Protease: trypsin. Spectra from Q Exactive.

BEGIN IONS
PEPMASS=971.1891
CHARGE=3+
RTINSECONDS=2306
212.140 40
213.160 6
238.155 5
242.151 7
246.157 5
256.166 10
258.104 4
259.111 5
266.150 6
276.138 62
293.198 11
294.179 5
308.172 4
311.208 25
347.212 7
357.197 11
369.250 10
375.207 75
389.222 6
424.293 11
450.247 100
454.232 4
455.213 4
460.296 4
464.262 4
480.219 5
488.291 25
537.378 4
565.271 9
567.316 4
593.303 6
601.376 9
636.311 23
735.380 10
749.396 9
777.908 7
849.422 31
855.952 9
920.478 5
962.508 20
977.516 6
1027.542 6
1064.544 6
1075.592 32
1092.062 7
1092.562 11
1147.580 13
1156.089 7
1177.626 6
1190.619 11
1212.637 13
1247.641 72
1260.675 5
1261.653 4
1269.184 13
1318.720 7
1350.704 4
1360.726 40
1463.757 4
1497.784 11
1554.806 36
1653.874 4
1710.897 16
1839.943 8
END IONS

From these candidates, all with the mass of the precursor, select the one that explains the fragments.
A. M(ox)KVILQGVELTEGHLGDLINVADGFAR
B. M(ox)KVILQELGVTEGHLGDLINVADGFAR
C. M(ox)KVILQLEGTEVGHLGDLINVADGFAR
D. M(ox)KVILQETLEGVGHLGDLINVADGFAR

D
Matched b and y ions by option: 24 for A, 25 for B, 25 for C and 30 for D.

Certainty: high, 99%
Peak identities: y4 = 450.247; b3 = 375.207; y12 = 1247.641; b2 = 276.138; y13 = 1360.726; b2-64 = 212.140; y15 = 1554.806; y10 = 1075.592; y8 = 849.422; b3-64 = 311.208; b4 = 488.291; y6 = 636.311; y9 = 962.508; y17 = 1710.897; y24^2 = 1269.184; y23^2 = 1212.637; y22-17^2 = 1147.580; y21^2 isotope = 1092.562; y14 = 1497.784; y11 = 1190.619; b4-64 = 424.293; b3-18 = 357.197; y7 = 735.380; y5 = 565.271; b5 = 601.376; y17^2 = 855.952; y14^2 = 749.396; y18 = 1839.943; y15^2 = 777.908; internal-LQ = 242.151; y21^2 = 1092.062; y25^2 = 1318.720; y22^2 = 1156.089; a3 = 347.212; y20^2 = 1027.542; internal-VI = 213.160; b2-17 = 259.111; y18^2 = 920.478; y2 = 246.157; y16 = 1653.874; a4 = 460.296; internal-GHL = 308.172; b5-64 = 537.378